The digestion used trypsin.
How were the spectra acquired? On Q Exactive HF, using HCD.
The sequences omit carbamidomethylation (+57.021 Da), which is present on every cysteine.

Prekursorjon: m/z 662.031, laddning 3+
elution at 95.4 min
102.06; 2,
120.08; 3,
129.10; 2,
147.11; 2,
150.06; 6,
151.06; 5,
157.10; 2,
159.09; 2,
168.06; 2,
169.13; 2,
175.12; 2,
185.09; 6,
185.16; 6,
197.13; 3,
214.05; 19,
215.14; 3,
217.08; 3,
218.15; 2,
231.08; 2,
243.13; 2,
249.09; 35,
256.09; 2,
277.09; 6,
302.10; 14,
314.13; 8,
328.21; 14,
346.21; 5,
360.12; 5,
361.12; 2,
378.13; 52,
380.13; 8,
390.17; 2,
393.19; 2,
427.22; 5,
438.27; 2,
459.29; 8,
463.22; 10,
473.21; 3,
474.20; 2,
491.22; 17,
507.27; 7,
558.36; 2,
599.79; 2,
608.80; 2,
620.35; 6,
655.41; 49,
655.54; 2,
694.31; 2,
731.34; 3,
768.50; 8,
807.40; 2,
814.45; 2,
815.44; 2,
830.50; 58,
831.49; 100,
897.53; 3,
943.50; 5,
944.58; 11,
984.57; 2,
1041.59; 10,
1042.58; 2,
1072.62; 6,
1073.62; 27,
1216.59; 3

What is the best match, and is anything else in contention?
1. MDNKLEVIGSELPVLQAK (0.99)

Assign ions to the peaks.
102.06 immonium E, 129.10 y1-18, 147.11 y1, 218.15 y2, 328.21 y6^2, 346.21 y3, 361.12 b3, 427.22 int SELP, 438.27 int PVLQ, 459.29 y4, 558.36 y5, 599.79 b11-18^2, 608.80 b11^2, 655.41 y6, 731.34 b6, 768.50 y7, 897.53 y8, 943.50 b8, 984.57 y9, 1041.59 y10, 1216.59 b11
Apparently also in the isolation window: TM[Oxidation]ELPIIANFR, charge 2, m/z 660.85; its peaks: 175.12 y1, 249.09 b2, 378.13 b3, 491.22 b4, 507.27 y4, 620.35 y5, 1072.62 y9